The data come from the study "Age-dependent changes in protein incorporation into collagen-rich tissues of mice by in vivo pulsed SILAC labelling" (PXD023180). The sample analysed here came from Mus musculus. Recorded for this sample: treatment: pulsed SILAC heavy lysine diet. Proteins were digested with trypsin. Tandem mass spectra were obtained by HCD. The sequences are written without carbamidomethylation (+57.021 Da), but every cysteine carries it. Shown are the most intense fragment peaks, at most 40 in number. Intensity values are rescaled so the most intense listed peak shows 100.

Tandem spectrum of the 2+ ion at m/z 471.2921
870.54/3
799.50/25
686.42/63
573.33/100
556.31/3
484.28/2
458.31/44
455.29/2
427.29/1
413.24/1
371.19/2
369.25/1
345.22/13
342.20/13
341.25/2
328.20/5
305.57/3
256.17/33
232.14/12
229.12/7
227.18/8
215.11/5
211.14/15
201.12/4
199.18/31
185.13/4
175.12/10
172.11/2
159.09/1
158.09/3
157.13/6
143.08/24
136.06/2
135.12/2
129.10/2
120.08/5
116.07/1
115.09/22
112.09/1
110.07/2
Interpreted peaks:
| m/z | ion |
|---|---|
| 175.12 | y1 |
| 232.14 | y2 |
| 345.22 | y3 |
| 458.31 | y4 |
| 573.33 | y5 |
| 686.42 | y6 |
| 799.50 | y7 |
| 870.54 | y8 |
| 143.08 | b2 |
| 256.17 | b3 |
| 369.25 | b4 |
| 484.28 | b5 |
| 158.09 | y1-NH3 |
| 215.11 | y2-NH3 |
| 328.20 | y3-NH3 |
| 556.31 | y5-NH3 |
| 115.09 | a2 |
| 341.25 | a4 |
| 157.13 | int(AL-CO) |
| 185.13 | int(AL) |
| 199.18 | int(LI-CO) |
| 201.12 | int(ID-CO) |
| 227.18 | int(LI) |
| 229.12 | int(ID) |
| 342.20 | int(LID) |
| 413.24 | int(ALID) |
| 455.29 | int(LIDL) |
| 112.09 | R-NH3 immonium |
Peptide call: AALIDLLGR
Confidence: near certain
Modifications: none
Calculated mass: 940.5706 Da
Error: -1.0 ppm
Share of listed intensity explained: 92%
Cleavages seen: 8 of 8
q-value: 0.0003
Observed mass: 940.570 Da
Peptide ends: one end was not made by the enzyme